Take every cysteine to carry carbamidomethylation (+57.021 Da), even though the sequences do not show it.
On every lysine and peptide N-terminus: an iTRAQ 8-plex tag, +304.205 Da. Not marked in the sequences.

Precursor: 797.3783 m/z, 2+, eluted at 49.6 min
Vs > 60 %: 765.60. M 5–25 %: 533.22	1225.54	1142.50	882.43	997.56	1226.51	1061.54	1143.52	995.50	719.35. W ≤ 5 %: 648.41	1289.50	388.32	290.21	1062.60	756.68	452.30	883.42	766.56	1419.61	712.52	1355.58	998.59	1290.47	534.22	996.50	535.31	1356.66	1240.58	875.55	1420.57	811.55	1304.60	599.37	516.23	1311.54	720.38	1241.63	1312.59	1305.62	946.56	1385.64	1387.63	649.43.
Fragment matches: 290.21 (y_2), 452.30 (b_1), 516.23 (y_4-NH3), 533.22 (y_4), 534.22 (y_4 isotope), 599.37 (b_2), 648.41 (y_5), 649.43 (y_5 isotope), 712.52 (b_3), 719.35 (y_6), 720.38 (y_6 isotope), 875.55 (b_4), 882.43 (y_7), 883.42 (y_7 isotope), 946.56 (b_5), 995.50 (y_8), 996.50 (y_8 isotope), 1061.54 (b_6), 1062.60 (b_6 isotope), 1142.50 (y_9), 1143.52 (y_9 isotope), 1304.60 (b_8), 1305.62 (b_8 isotope), 1419.61 (b_9), 1420.57 (b_9 isotope)
ID: M(ox)FLYADNEDR
Confidence: confident, 99%
PTMs: oxidation on M1 | Calculated monoisotopic mass: 1592.7448 Da | Error: -1.7 ppm | Explained intensity: 38% | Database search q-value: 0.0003 | Observed mass: 1592.742 Da

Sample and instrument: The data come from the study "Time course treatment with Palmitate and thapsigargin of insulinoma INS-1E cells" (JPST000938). Source organism: Rattus rattus. Recorded for this sample: material: INS-1E insulinoma cells; strain: INS-1E. enzyme=trypsin. Acquisition: CID on LTQ Orbitrap Velos. MS2 resolution: low (0.5 m/z tolerance).